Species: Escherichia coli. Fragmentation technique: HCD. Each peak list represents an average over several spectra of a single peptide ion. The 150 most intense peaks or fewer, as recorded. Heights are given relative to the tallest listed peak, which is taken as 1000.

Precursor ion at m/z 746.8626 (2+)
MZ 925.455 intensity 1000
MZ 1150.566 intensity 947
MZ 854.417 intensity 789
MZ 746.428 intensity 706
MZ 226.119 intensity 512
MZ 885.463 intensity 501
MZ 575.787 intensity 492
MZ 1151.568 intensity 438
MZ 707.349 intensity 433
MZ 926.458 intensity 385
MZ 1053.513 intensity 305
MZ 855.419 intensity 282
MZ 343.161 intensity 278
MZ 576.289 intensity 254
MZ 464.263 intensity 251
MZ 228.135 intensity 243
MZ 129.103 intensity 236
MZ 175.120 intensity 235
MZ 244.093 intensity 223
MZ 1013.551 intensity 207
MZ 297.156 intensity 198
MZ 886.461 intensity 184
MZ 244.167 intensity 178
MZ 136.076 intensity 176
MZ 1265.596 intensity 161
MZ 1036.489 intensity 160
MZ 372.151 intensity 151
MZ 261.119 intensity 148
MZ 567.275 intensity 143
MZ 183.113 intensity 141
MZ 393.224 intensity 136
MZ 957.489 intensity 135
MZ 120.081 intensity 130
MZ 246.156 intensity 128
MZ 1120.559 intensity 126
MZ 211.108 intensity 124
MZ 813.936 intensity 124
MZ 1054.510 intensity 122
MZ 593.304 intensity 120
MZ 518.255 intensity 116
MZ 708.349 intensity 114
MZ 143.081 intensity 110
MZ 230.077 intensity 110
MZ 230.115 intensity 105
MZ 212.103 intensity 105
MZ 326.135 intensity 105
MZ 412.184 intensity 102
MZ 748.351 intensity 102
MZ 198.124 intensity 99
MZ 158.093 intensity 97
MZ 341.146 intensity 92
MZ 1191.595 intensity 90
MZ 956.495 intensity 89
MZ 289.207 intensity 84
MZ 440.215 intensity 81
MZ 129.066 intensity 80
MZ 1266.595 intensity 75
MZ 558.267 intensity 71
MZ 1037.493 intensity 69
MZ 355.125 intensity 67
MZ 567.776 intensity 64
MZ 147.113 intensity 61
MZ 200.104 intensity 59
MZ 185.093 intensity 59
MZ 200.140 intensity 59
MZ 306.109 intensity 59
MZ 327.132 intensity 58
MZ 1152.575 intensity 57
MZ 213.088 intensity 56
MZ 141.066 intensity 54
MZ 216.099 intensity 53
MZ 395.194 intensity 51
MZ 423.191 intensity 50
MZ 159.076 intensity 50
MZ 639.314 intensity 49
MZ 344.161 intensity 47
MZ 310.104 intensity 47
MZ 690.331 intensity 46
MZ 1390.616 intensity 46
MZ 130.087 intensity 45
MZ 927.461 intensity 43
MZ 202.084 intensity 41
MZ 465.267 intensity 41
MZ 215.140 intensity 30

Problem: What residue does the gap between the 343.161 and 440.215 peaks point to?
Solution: The gap is 97.054, which matches proline (P), residue mass 97.053.

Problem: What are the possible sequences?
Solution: LNDPQAFNEAFAR (0.99)

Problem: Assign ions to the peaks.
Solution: 175.120 [y1] | 246.156 [y2] | 393.224 [y3] | 464.263 [y4] | 593.304 [y5] | 707.349 [y6] | 854.417 [y7] | 925.455 [y8] | 1053.513 [y9] | 1150.566 [y10] | 575.787 [y10++] | 1265.596 [y11] | 228.135 [b2] | 343.161 [b3] | 440.215 [b4] | 639.314 [b6] | 158.093 [y1-NH3] | 1036.489 [y9-NH3] | 518.255 [y9-H2O++] | 567.275 [y10-NH3++] | 211.108 [b2-NH3] | 326.135 [b3-NH3] | 423.191 [b4-NH3] | 200.140 [a2] | 185.093 [internal-DP-CO] | 198.124 [internal-PQ-CO] | 200.104 [internal-QA] | 202.084 [internal-ND-CO] | 213.088 [internal-DP] | 216.099 [internal-NE-CO] | 226.119 [internal-PQ] | 230.077 [internal-ND] | 244.093 [internal-NE] | 297.156 [internal-PQA] | 327.132 [internal-NDP] | 341.146 [internal-DPQ] | 412.184 [internal-DPQA] | 558.267 [internal-PQAFN] | 120.081 [immonium F] | 344.161 [b3 iso1] | 465.267 [y4 iso1] | 567.776 [y10-NH3++ iso1] | 576.289 [y10++ iso1] | 708.349 [y6 iso1] | 855.419 [y7 iso1] | 926.458 [y8 iso1] | 927.461 [y8 iso2] | 1037.493 [y9-NH3 iso1] | 1054.510 [y9 iso1] | 1151.568 [y10 iso1] | 1152.575 [y10 iso2] | 1266.595 [y11 iso1]

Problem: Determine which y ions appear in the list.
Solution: y1, y2, y3, y4, y5, y6, y7, y8, y9, y10 and y11.